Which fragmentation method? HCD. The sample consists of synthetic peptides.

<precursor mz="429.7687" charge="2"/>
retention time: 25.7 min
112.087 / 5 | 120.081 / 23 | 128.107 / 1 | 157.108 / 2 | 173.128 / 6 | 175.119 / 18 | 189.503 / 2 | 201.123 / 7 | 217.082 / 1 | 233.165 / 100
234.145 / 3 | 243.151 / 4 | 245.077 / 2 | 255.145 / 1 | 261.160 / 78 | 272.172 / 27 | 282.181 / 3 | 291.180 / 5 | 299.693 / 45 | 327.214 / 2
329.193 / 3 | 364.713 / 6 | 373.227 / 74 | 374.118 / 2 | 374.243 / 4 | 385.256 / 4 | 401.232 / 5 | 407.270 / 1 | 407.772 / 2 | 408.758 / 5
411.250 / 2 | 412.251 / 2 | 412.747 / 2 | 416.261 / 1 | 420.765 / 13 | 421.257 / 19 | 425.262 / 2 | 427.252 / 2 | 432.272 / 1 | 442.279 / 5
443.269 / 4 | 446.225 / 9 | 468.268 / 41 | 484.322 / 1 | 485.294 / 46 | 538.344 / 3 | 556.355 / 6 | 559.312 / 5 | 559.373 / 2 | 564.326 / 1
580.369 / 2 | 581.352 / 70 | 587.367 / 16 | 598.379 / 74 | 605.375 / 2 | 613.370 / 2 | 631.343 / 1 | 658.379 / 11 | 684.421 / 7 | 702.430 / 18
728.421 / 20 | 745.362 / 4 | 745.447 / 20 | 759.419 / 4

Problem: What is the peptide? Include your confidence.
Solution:
* LFIGRPR [95%]

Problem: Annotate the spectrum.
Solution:
175.119 y1
272.172 y2
485.294 y4
243.151 y4(2+)
598.379 y5
299.693 y5(2+)
745.447 y6
373.227 y6(2+)
261.160 b2
374.243 b3
587.367 b5
684.421 b6
157.108 y1-H2O
255.145 y2-NH3
411.250 y3-NH3
468.268 y4-NH3
581.352 y5-NH3
291.180 y5-NH3(2+)
728.421 y6-NH3
364.713 y6-NH3(2+)
233.165 a2
559.373 a5
420.765 parent-H2O(2+)
421.257 parent-NH3(2+)
327.214 IGR internal
112.087 R-NH3 immonium
120.081 F immonium

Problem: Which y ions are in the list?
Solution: y1, y2, y4, y5 and y6.

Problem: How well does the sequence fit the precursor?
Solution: From the calculated m/z, 429.7691, an error of -0.8 ppm follows.

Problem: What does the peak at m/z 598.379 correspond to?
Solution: mz=598.379; ion=y5; description=the last 5 residues (IGRPR), charge 1+